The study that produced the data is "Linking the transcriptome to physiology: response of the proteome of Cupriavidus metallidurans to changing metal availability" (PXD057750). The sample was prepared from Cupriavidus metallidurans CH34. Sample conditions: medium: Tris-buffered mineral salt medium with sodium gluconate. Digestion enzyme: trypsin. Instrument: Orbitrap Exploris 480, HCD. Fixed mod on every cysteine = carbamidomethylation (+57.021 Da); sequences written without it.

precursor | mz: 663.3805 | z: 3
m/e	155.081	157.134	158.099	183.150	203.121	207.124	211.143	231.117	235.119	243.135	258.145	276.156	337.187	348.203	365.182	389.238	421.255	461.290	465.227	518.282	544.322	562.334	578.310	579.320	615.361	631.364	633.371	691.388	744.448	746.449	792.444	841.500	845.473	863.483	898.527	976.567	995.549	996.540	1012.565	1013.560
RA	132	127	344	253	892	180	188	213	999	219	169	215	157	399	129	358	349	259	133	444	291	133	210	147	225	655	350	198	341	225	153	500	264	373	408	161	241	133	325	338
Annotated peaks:
y2 276.156
y3 389.238
y4 518.282
y5 631.364
y6 744.448
y7 841.500
y7 2+ 421.255
y8 898.527
y9 1012.565
b2 231.117
b4 465.227
b5 578.310
b6 691.388
b7 792.444
b8 863.483
b9 976.567
y2-H2O 258.145
y9-NH3 995.549
b8-H2O 845.473
a2 203.121
int(GP) 155.081
int(PL-CO) 183.150
int(PH-CO) 207.124
int(PL) 211.143
int(PH) 235.119
int(LE) 243.135
int(PHL) 348.203
int(PHLI) 461.290
int(PHLIT) 562.334
int(PHLITA) 633.371
y9 isotope 1013.560
Candidates, best first:
  MVPHLITALNGPLLELEK 99%
Modifications: none
Theoretical neutral mass: 1987.1176 Da
Mass error: +1.0 ppm
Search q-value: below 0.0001
Protein match: Glutamate-cysteine ligase (gshA, Q1LRU8)
Location: 1-18
Protein's organism: Cupriavidus metallidurans
Measured neutral mass: 1987.120 Da
Order not shown by the fragments: M1-V2, P3-H4, E17-K18